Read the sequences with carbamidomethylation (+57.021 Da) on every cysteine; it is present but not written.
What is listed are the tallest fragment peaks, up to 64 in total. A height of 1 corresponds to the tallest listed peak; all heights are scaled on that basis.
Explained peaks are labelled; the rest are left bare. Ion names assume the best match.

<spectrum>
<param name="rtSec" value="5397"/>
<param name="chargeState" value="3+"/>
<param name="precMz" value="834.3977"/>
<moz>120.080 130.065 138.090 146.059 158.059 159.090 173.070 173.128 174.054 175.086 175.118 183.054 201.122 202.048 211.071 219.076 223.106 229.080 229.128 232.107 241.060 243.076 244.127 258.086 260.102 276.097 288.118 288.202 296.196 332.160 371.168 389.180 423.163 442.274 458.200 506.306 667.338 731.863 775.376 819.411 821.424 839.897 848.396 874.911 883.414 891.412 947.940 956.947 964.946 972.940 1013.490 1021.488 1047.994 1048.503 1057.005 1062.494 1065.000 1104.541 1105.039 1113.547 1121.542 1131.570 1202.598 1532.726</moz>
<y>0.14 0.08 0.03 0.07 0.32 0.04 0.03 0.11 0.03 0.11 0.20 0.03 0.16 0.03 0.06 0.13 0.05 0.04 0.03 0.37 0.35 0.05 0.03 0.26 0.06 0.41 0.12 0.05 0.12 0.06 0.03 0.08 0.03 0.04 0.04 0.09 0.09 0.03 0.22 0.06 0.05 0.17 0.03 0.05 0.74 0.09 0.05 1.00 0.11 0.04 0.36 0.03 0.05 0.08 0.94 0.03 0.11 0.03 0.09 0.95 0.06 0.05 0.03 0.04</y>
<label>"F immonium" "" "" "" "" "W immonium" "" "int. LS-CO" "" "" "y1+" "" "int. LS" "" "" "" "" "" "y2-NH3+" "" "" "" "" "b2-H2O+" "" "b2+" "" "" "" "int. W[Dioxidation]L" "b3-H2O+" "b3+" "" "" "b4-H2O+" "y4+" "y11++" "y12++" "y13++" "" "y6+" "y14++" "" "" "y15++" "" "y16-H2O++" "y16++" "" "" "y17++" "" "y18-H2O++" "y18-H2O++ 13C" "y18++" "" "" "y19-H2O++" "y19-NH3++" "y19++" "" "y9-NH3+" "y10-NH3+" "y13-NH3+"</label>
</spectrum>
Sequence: GW[Dioxidation]LSLFSESENAGNRWEFLAR, probability 0.90
Mods: dioxidation on W2 | Theoretical neutral mass: 2500.1771 Da | Precursor error: -2.3 ppm | Cleavages seen: 12 of 20 | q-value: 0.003 | Protein's organism: Nitrososphaera viennensis | Neutral mass: 2500.171 Da | Residues the ladder does not order: G1-W2, N11-R15, W16-E17, F18-A20

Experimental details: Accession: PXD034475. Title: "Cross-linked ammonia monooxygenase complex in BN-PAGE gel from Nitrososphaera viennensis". organism=Nitrososphaera viennensis EN76. Sample conditions: strain: EN76; material: membrane protein complex (ammonia monooxygenase band); treatment: DSSO cross-linking; medium: freshwater medium with ammonium chloride and pyruvate, continuous culture; extract: DDM membrane extract, BN-PAGE band 7. The enzyme used for digestion was trypsin. Acquisition: HCD on Q Exactive HF.